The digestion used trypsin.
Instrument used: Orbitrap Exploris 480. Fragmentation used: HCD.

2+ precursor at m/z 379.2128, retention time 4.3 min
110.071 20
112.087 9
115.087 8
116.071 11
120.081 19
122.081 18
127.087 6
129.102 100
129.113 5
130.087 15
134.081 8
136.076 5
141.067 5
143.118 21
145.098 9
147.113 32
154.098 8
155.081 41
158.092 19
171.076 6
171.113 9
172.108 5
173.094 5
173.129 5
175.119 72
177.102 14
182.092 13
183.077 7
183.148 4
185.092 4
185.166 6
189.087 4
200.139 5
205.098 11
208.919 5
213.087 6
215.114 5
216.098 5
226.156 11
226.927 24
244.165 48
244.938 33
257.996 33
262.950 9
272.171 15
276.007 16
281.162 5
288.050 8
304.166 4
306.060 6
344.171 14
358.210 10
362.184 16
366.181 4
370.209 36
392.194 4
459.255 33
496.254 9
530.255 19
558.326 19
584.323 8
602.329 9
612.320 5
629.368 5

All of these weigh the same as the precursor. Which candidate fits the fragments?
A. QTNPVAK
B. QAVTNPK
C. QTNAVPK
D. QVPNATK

B, sequence QAVTNPK. Totals of matched b and y ions: 2 for A, 6 for B, 3 for C and 2 for D.

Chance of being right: 99%
Identified fragments:
* 147.11 = y1
* 244.17 = y2
* 358.21 = y3
* 459.26 = y4
* 558.33 = y5
* 629.37 = y6
* 129.10 = y1-H2O
* 130.09 = y1-NH3
* 226.16 = y2-H2O
* 182.09 = b2-H2O
* 183.08 = b2-NH3
* 281.16 = b3-H2O
* 496.25 = b5-H2O
* 172.11 = a2
* 370.21 = precursor-H2O^2+